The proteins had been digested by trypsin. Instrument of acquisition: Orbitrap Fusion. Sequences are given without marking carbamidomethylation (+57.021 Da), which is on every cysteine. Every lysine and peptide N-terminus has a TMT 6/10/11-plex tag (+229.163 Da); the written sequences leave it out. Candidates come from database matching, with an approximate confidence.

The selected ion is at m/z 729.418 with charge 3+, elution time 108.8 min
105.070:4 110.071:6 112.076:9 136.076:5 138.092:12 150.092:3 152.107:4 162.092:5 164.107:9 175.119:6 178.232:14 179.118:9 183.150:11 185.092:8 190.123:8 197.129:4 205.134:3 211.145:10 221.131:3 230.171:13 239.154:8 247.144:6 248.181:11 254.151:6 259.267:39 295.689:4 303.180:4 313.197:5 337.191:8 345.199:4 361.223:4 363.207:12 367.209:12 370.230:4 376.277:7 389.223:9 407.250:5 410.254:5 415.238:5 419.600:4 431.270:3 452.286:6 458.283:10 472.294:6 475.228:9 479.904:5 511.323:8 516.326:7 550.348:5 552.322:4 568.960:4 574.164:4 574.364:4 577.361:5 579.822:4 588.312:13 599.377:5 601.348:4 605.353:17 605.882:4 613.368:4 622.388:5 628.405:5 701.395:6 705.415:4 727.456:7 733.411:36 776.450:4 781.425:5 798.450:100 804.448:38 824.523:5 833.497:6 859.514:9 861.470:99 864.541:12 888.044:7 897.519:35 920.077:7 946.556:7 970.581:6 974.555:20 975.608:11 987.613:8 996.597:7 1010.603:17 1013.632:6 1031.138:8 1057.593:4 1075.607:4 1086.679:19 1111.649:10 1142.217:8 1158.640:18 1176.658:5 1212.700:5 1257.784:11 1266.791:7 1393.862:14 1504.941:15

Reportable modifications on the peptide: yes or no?
No, nothing to report.

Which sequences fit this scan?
{"DLFQAGLTTIVPIIGGGER": 0.99}

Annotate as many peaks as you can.
175.12: y1
183.15: internal-PI-CO
197.13: internal-VP
211.15: internal-PI
230.17: whole tag
345.20: b1
389.22: internal-LFQ
458.28: b2
475.23: y5
577.36: a3
588.31: y6
605.35: b3
701.40: y7
705.42: a4
733.41: b4
776.45: a5
781.43: y8-NH3
798.45: y8
804.45: b5
861.47: b6
897.52: y9
946.56: a7
974.56: b7
1010.60: y10
1057.59: b8-H2O
1075.61: b8
1111.65: y11
1158.64: b9-H2O
1176.66: b9
1212.70: y12

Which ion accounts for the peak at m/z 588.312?
m/z 588.312 = y6; the last 6 residues (IGGGER), charge 1+.

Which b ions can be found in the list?
b1, b2, b3, b4, b5, b6, b7, b8 and b9.

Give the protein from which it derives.
Global transcriptional regulator CodY (codY, P39779), residues 104 to 122.

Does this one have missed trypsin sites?
None.